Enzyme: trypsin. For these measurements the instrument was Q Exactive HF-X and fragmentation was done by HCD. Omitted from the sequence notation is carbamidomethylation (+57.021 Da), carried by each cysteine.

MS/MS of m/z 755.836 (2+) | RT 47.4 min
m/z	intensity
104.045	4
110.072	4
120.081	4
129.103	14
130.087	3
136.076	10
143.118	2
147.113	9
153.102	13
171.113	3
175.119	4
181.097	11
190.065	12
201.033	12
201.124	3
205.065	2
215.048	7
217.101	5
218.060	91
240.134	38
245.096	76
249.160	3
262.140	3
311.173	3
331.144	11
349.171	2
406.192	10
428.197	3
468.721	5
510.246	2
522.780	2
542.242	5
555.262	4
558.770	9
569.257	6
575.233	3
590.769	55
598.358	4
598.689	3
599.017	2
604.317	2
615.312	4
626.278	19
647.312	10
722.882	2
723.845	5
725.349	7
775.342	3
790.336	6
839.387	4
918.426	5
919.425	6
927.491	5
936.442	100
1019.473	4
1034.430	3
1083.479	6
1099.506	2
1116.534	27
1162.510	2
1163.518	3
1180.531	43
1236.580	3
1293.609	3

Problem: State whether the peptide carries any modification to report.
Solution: Reportable modification: yes; oxidation on M5.

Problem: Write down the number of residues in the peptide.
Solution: The peptide is 14 residues long.

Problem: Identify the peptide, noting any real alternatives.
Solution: GCLPM[+15.9949]PNVGYGSDK
Confidence: high, 99%

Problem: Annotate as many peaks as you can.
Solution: 936.442 = y9 | 218.060 = b2 | 245.096 = internal PM[+15.9949] | 590.769 = y11(2+) | 1180.531 = y11 | 1116.534 = y11-64 | 626.278 = y6 | 129.103 = y1-18 | 190.065 = a2 | 331.144 = b3 | 136.076 = immonium Y | 647.312 = y12(2+) | 406.192 = y4 | 558.770 = y11-64(2+) | 147.113 = y1 | 725.349 = y7 | 1083.479 = y10 | 919.425 = y9-17 | 569.257 = y5 | 468.721 = y9(2+) | 217.101 = internal PM[+15.9949]-28 | 918.426 = y9-18 | 542.242 = y10(2+) | 555.262 = internal PM[+15.9949]PNV | 839.387 = y8 | 615.312 = y12-64(2+) | 1019.473 = y10-64 | 130.087 = y1-17 | 311.173 = internal PNV | 428.197 = b4 | 575.233 = b5 | 262.140 = y2 | 1293.609 = y12 | 1163.518 = b11 M+1 | 510.246 = y10-64(2+) | 1162.510 = b11 | 349.171 = y3

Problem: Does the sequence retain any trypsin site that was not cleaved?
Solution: No missed sites.

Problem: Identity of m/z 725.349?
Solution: Peak at m/z 725.349, assigned y7: the last 7 residues (VGYGSDK), charge 1+.